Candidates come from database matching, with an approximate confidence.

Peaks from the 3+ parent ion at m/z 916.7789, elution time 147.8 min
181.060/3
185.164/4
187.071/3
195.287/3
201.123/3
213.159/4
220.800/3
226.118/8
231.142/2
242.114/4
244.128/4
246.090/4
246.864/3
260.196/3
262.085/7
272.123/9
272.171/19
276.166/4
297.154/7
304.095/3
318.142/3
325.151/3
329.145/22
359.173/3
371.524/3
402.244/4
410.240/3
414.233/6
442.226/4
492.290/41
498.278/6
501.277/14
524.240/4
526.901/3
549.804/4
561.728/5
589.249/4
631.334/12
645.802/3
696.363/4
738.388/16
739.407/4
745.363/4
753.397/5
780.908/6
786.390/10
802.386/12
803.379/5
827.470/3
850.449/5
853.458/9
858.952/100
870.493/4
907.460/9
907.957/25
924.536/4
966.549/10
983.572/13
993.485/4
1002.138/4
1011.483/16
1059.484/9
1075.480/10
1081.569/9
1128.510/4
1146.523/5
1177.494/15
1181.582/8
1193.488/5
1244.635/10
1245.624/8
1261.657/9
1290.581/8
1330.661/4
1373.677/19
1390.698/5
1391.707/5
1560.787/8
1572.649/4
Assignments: 246.090 = b2 | 201.123 = y2-NH3
First choice: MNYSVSDTAEYGGMTRGPRVVTSAAK, 20%; alternatively GGSAIAATIVN(+0.98)AAFSLDEAEAMNPGRDV, 10%; alternatively GGSAIAATIVNAAFSLDEAEAMNPGR(+0.98)DV, 5%
Precursor neutral mass: 2747.315 Da

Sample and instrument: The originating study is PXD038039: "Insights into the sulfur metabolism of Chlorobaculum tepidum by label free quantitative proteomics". Organism of origin: Chlorobaculum tepidum TLS. The sample: material: whole cell lysate; time: 20 hours post incubation. Cleavage enzyme: trypsin. Fragmented by HCD.